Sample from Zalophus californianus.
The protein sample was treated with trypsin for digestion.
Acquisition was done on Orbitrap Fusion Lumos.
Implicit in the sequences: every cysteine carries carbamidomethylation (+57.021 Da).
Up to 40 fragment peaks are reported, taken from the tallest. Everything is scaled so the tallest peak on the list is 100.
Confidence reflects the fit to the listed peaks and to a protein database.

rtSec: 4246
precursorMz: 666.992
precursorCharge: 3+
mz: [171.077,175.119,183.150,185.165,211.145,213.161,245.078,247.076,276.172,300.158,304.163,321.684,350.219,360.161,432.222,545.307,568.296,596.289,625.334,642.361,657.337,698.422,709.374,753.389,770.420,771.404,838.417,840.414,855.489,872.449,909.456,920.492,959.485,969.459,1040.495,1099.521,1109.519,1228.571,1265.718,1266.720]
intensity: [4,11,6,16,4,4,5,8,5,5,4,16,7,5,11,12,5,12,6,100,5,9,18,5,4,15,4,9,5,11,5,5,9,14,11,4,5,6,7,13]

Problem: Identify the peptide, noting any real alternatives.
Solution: MDIVHLMEASTEPLQER
Confidence in the match: 0.99

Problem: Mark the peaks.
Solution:
| m/z | ion |
|---|---|
| 642.36 | y5 |
| 709.37 | b6 |
| 321.68 | y5++ |
| 185.17 | IV-CO internal |
| 771.40 | y6 |
| 969.46 | b8 |
| 596.29 | b5 |
| 545.31 | y4 |
| 1040.50 | b9 |
| 175.12 | y1 |
| 872.45 | y7 |
| 432.22 | y3 |
| 840.41 | b7 |
| 959.49 | y8 |
| 247.08 | b2 |
| 350.22 | IVH internal |
| 625.33 | y5-NH3 |
| 183.15 | PL-CO internal |
| 1228.57 | b11 |
| 1109.52 | b10-H2O |
| 568.30 | a5 |
| 753.39 | y6-H2O |
| 360.16 | b3 |
| 304.16 | y2 |
| 213.16 | IV internal |
| 211.15 | PL internal |

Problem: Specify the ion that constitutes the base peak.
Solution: The identity of the m/z 642.361 peak is y5: the last 5 residues (PLQER), charge 1+.

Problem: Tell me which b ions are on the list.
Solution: b2, b3, b5, b6, b7, b8, b9 and b11.

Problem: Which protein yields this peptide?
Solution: Ankyrin-2 isoform X1 (ANK2, A0A6P9FIP4), residues 3692 to 3708.

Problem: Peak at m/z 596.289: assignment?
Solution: m/z 596.289 represents b5, namely the first 5 residues (MDIVH), charge 1+.